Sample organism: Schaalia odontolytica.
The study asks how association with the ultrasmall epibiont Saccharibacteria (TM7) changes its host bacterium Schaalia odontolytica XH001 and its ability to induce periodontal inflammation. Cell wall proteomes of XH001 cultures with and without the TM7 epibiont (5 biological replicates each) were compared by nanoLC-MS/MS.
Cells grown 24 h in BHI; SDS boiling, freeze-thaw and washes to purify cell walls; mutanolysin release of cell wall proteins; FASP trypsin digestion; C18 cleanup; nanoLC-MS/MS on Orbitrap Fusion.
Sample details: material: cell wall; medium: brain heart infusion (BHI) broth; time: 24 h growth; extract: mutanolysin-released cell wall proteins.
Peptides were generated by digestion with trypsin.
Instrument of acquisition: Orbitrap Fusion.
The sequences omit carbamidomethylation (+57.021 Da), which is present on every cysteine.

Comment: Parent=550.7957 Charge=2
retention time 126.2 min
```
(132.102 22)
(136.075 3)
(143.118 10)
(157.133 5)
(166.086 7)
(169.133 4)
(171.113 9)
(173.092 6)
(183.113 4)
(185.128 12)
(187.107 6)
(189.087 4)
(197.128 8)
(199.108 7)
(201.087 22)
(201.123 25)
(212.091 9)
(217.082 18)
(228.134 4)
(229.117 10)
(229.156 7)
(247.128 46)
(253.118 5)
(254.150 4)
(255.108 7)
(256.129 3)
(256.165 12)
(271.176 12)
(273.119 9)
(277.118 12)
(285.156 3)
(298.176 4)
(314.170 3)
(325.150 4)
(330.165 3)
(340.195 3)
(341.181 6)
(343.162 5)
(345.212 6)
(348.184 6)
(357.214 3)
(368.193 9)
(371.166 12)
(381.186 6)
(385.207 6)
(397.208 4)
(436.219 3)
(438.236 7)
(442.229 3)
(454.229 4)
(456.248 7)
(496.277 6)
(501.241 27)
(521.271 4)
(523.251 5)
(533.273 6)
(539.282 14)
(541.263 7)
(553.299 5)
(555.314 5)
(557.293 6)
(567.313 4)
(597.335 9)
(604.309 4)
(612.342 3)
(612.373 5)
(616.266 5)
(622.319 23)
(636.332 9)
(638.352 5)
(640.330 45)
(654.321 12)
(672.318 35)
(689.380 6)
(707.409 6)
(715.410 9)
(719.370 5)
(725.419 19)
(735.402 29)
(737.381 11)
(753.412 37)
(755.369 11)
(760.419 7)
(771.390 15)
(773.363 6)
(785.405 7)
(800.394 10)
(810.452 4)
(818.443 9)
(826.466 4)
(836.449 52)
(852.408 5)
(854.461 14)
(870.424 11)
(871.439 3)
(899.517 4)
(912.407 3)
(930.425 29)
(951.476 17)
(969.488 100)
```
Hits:
#1 VPTPTGSLTDL (95%)
Modifications: none
Calculated mass: 1099.5761 Da
Precursor mass error: +0.7 ppm
Explained intensity: 45%
Backbone bonds with an ion: 8 of 10
Precursor neutral mass: 1099.577 Da
Peptide ends: one end was not made by the enzyme
Stretches of unproven order: V1-P2, P4-T5
Labelled peaks:
- y1, 132.102
- a2, 169.133
- b2, 197.128
- y2-H2O, 229.117
- y2, 247.128
- int PTG, 256.129
- b3, 298.176
- y3-H2O, 330.165
- int PTGS, 343.162
- int PTPT, 397.208
- int PTPTG, 454.229
- int PTGSL, 456.248
- b5, 496.277
- int PTPTGS, 541.263
- b6, 553.299
- int PTGSLT, 557.293
- b7-H2O, 622.319
- b7, 640.330
- a8, 725.419
- b8-H2O, 735.402
- b8, 753.412
- y8-H2O, 785.405
- a9, 826.466
- b9-H2O, 836.449
- b9, 854.461
- b10-H2O, 951.476
- b10, 969.488